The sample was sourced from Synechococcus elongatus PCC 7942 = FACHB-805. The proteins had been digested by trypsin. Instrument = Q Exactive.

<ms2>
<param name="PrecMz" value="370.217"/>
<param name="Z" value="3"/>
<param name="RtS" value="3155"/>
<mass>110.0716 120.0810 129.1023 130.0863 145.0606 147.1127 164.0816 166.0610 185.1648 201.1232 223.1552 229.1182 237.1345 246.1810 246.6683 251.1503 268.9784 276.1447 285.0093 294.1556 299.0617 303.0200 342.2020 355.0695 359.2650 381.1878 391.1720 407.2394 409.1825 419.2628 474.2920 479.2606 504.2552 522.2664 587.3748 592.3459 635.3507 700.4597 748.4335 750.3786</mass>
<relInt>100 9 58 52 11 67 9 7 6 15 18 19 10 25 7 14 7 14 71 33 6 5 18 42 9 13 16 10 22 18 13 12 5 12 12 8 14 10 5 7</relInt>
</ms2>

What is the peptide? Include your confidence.
N[+0.9840]GVHIIDLVK, probability 98%

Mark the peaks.
m/z 110.0716: imm(H)
m/z 147.1127: y1
m/z 129.1023: y1-H2O
m/z 130.0863: y1-NH3
m/z 294.1556: int(GVH)
m/z 246.1810: y2
m/z 409.1825: b4
m/z 229.1182: int(ID)
m/z 342.2020: int(IID)
m/z 223.1552: int(HI-CO)
m/z 419.2628: y7++
m/z 391.1720: b4-H2O
m/z 201.1232: int(ID-CO)
m/z 251.1503: int(HI)
m/z 635.3507: b6
m/z 474.2920: y4
m/z 381.1878: a4
m/z 587.3748: y5
m/z 479.2606: int(HIID)
m/z 522.2664: b5
m/z 145.0606: a2
m/z 237.1345: int(VH)
m/z 407.2394: int(GVHI)
m/z 700.4597: y6
m/z 359.2650: y3
m/z 750.3786: b7
m/z 504.2552: b5-H2O

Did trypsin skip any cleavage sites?
No missed sites.

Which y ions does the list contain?
y1, y2, y3, y4, y5, y6 and y7.

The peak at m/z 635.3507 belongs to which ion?
Ion b6 is the peak at m/z 635.3507: the first 6 residues (NGVHII), charge 1+.